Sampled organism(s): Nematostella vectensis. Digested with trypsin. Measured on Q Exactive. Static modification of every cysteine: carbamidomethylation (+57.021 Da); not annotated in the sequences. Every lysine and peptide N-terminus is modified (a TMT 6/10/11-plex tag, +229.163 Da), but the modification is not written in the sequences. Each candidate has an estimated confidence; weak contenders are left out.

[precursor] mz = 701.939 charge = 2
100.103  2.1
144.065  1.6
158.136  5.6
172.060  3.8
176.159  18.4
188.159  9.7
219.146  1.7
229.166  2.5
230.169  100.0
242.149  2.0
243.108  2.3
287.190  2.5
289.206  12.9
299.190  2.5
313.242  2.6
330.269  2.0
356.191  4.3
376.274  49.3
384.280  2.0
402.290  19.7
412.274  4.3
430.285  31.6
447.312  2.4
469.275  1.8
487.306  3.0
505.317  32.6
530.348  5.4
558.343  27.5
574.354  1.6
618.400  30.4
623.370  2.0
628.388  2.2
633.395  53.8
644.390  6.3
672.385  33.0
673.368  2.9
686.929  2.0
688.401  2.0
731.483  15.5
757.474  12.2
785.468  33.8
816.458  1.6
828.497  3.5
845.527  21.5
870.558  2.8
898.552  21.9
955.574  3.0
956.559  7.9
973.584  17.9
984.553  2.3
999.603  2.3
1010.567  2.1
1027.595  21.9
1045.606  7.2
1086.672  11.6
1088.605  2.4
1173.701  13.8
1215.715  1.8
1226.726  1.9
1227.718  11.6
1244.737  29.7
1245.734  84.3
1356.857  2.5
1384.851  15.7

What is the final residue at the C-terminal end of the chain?
Lysine [K].

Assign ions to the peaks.
230.169 [tag ion], 376.274 [y1], 785.468 [b5], 672.385 [b4], 505.317 [y2], 430.285 [b2], 618.400 [y3], 558.343 [b3], 1027.595 [b7], 898.552 [b6], 845.527 [y5], 402.290 [a2], 973.584 [y6], 731.483 [y4], 289.206 [a1], 757.474 [a5], 1086.672 [y7], 956.559 [y6-NH3], 644.390 [a4], 530.348 [a3], 412.274 [b2-H2O], 356.191 [internal IQN], 828.497 [y5-NH3], 487.306 [y2-H2O], 955.574 [y6-H2O], 870.558 [a6], 243.108 [internal QN], 999.603 [a7], 1010.567 [b7-NH3], 242.149 [internal IQ], 469.275 [internal IQNL]

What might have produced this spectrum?
SIQNLLEK (99%)